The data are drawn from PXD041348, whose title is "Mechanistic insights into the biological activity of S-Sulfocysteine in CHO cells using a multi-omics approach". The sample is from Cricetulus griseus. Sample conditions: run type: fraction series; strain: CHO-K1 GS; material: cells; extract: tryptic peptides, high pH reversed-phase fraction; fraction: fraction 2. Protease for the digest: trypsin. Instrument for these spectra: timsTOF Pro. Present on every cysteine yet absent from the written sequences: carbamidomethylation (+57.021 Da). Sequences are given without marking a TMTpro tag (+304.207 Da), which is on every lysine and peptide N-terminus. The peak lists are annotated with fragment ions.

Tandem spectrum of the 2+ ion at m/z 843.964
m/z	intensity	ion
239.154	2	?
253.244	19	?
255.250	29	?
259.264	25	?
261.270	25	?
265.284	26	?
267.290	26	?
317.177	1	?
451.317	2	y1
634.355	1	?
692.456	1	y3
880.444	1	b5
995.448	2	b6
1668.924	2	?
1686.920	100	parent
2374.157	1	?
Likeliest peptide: TEVMDDLQK
Confidence in the match: 90%
Competing matches: none found
Modified residues: only the fixed ones
Elemental formula: C60[13C]14H125N13[15N]4O24S
Precursor neutral mass: 1685.913 Da